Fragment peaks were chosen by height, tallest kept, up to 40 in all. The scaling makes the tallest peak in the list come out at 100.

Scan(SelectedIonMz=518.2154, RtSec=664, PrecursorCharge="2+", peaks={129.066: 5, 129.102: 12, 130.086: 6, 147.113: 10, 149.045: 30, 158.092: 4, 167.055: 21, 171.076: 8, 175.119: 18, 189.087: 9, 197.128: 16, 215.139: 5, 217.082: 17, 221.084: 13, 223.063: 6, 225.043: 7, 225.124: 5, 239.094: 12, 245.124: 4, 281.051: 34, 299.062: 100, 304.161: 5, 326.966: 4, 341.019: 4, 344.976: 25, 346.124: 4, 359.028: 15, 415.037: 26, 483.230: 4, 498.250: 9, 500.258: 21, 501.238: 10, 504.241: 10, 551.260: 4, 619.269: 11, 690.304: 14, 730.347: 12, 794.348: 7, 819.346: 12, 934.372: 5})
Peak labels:
m/z 175.119: y1
m/z 304.161: y2
m/z 504.241: y4
m/z 619.269: y5
m/z 690.304: y6
m/z 819.346: y7
m/z 934.372: y8
m/z 217.082: b2
m/z 346.124: b3
m/z 158.092: y1-NH3
m/z 189.087: a2
Putative peptide: TDEADAEER
Certainty: high
Modified residues: none; Formula: C39H62N12O21; Precursor error: +1.0 ppm; Explained intensity: 20%; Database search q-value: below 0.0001; Protein's organism: Homo sapiens; Precursor neutral mass: 1034.416 Da

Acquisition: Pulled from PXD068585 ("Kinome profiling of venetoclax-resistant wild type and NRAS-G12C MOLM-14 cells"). Material from Homo sapiens was analysed. The sample: strain: MOLM-14; material: cells; genotype: NRAS G12C; extract: multiplexed kinase inhibitor bead enrichment. Proteins were subjected to digestion with trypsin. Acquisition: HCD on Q Exactive HF.